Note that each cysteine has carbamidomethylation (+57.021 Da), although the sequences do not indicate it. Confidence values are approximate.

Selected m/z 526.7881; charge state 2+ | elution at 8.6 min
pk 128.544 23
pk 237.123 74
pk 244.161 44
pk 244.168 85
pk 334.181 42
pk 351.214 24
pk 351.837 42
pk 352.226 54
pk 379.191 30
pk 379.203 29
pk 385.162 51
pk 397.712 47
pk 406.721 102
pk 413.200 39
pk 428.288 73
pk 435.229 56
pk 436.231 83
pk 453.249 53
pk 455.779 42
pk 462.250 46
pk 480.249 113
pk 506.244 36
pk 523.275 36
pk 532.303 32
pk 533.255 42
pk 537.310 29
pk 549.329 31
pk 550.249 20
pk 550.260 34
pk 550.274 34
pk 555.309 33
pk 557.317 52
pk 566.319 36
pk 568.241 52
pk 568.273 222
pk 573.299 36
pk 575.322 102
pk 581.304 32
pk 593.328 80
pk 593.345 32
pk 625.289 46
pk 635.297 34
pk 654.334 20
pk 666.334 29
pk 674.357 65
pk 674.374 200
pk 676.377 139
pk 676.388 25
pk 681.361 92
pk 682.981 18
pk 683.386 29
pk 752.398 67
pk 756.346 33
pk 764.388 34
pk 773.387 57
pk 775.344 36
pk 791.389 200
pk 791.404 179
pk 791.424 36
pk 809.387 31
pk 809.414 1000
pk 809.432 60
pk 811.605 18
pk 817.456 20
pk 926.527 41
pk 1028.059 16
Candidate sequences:
1. GAIHTLTDPK | 0.90
Elemental formula: C46H77N13O15
Calculated mass: 1051.5662 Da
Precursor error: -4.3 ppm
Share of listed intensity explained: 45%
Backbone bonds with an ion: 4 of 9
Neutral mass: 1051.562 Da
Residues the ladder does not order: G1-H4, T7-D8, P9-K10
What each peak is: [(244.168, "y2"), (674.374, "y6"), (379.203, "b4"), (480.249, "b5"), (593.345, "b6"), (809.414, "b8"), (555.309, "y5-18"), (397.712, "y7-17^2"), (462.250, "b5-18"), (575.322, "b6-18"), (676.377, "b7-18"), (791.404, "b8-18"), (351.214, "a4"), (453.249, "internal HTLT")]

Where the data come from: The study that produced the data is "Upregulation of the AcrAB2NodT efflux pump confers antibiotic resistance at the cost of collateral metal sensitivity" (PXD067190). The sample under study is from Caulobacter vibrioides. The study asks what physiological cost comes from constitutive upregulation of the AcrAB2NodT efflux pump in a Caulobacter vibrioides tipR deletion mutant, which is sensitive to copper and other transition metals. Whole-cell proteomes of exponential-phase cultures, treated with copper for one hour, were analysed by LC-MS/MS. Peptides were generated by digestion with trypsin. Source instrument: timsTOF Pro.